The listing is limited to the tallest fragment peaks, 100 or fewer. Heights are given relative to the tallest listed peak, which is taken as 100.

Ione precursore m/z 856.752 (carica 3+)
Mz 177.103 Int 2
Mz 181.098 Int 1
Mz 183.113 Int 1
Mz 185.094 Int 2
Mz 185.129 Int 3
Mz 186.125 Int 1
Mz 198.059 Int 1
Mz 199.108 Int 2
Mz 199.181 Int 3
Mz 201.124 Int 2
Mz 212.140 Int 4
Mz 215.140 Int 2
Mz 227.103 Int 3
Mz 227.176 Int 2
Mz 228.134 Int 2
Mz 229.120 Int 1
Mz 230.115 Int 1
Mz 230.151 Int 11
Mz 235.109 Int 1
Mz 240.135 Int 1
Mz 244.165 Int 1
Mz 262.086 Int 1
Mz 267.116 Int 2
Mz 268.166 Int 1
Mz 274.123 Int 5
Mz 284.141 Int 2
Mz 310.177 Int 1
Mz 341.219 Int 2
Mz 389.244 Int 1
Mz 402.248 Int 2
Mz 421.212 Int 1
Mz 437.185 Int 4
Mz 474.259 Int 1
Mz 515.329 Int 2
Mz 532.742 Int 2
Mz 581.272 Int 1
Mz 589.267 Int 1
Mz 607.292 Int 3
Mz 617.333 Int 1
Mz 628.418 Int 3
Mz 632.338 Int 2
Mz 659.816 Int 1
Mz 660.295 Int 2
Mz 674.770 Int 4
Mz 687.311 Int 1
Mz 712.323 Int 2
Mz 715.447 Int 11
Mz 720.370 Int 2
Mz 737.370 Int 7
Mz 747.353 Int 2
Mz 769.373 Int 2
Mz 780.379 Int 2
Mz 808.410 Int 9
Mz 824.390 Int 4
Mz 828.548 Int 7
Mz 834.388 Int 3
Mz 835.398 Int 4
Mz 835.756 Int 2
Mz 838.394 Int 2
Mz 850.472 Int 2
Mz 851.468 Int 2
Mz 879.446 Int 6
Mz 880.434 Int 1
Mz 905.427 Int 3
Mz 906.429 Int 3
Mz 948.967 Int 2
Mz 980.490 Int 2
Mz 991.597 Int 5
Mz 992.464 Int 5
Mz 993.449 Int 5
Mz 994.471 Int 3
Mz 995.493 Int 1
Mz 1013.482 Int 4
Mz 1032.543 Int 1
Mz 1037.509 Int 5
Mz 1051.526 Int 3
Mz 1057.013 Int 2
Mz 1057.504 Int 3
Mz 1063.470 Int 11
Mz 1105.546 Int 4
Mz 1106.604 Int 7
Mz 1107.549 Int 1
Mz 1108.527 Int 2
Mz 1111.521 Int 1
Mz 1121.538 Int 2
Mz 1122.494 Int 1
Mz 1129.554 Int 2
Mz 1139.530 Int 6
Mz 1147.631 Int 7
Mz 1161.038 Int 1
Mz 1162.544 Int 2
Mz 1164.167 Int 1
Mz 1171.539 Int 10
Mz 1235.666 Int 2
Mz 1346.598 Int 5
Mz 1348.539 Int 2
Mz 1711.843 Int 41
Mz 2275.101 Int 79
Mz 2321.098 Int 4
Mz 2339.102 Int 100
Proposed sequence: TKPESERM(ox)PC(cam)TEDYLSLILNR
Conf.: 80%
Competing matches: TKPESERMP(ox)C(cam)TEDYLSLILNR [15%]
The site of the modification is ambiguous.
Protein: Albumin (ALB, P02769) | Protein positions: 462-482 | Organism: Bos taurus | Neutral mass: 2567.234 Da
Peak annotations (first sequence):
* 212.140 = b2-18
* 230.151 = b2
* 310.177 = b3-17
* 341.219 = int(ILN)
* 402.248 = y3
* 515.329 = y4
* 628.418 = y5
* 715.447 = y6
* 948.967 = y15^2
* 991.597 = y8
* 1013.482 = y16^2
* 1057.013 = y17^2
* 1106.604 = y9
* 1121.538 = y18^2
* 1161.038 = y19-18^2
* 1235.666 = y10
* 2275.101 = y19-64
* 2321.098 = y19-18
* 2339.102 = y19

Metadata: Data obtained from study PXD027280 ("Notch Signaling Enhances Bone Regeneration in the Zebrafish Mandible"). This sample is of Danio rerio origin. The sample: material: regenerating mandible tissue. Proteins were cut into peptides with trypsin. Acquired on Q Exactive HF. The peak lists were processed by MaxQuant, which moves fragments of known charge to their 1+ m/z.